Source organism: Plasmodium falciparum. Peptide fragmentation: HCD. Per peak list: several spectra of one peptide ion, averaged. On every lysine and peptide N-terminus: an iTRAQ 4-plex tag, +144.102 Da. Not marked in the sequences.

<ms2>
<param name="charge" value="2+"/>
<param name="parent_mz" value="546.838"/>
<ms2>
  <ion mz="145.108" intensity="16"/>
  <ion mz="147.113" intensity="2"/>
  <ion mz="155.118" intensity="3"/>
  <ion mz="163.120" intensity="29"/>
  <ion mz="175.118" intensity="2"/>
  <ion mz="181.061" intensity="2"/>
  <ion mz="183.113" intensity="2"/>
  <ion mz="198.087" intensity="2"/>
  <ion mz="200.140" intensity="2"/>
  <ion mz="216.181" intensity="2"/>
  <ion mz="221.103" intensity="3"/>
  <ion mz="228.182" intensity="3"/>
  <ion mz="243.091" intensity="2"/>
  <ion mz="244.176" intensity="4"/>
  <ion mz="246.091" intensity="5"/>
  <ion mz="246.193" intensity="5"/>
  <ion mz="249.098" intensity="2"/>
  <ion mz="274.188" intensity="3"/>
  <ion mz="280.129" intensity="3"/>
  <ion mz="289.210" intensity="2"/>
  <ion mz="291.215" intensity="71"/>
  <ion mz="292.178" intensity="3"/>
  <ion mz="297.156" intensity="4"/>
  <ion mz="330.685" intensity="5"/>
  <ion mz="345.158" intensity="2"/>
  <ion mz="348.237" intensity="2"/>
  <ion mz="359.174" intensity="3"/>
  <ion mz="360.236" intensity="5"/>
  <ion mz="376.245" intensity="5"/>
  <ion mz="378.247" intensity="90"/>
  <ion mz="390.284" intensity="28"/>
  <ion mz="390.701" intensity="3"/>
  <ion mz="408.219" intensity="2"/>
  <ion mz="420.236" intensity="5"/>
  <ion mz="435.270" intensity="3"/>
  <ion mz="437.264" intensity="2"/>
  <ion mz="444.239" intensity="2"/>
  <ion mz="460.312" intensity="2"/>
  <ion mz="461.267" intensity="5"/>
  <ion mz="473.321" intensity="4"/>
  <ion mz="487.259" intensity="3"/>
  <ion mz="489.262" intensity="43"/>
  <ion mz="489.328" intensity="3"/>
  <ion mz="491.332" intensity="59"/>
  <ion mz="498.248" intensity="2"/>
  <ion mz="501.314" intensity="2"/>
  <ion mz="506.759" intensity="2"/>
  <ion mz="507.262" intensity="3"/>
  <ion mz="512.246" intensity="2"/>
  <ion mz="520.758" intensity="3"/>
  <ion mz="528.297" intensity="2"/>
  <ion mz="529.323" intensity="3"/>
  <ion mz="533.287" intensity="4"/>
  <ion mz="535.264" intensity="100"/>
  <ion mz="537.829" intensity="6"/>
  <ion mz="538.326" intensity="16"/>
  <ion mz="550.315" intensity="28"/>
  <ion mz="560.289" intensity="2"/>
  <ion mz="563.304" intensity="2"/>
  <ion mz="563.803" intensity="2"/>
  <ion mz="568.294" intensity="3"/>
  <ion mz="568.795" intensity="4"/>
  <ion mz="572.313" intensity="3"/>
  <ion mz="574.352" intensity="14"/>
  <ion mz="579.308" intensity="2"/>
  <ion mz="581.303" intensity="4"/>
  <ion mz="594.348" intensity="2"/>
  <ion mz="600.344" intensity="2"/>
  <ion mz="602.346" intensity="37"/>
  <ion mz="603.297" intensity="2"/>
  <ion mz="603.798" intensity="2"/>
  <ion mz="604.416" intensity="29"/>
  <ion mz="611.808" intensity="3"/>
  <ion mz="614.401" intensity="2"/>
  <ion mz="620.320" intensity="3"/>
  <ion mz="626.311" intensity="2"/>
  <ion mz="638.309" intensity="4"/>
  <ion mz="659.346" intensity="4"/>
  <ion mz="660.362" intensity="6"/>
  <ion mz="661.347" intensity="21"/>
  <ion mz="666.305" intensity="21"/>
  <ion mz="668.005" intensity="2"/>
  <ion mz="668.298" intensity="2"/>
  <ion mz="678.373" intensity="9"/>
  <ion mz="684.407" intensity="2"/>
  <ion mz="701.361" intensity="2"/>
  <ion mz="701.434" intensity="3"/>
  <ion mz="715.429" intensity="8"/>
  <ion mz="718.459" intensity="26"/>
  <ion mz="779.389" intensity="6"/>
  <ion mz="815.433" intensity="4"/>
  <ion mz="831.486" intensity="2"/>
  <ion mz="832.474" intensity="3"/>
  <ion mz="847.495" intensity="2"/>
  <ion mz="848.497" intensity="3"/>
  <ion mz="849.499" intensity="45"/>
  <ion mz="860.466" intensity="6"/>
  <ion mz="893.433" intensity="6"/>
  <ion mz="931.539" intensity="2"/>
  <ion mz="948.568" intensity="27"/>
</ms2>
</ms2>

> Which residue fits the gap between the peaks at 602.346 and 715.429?
For a gap of 113.083, the match is leucine or isoleucine (L/I), with residue mass 113.084.

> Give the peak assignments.
y(1) (291.215); y(2) (378.247); y(3) (491.332); y(4) (604.416); y(5) (718.459); y(6) (849.499); b(1) (244.176); b(3) (489.262); b(4) (602.346); b(5) (715.429); y(1)-NH3 (274.188); y(2)-H2O (360.236); y(3)-H2O (473.321); y(5)-NH3 (701.434); y(6)-H2O (831.486); y(6)-NH3 (832.474); a(1) (216.181); a(3) (461.267); a(4) (574.352); precursor-H2O²⁺ (537.829); precursor-NH3²⁺ (538.326); int. MN (246.091); int. MNL (359.174); tag ion (145.108)

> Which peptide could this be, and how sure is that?
#1 VMNLISK | 0.99

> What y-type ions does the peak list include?
y1, y2, y3, y4, y5 and y6.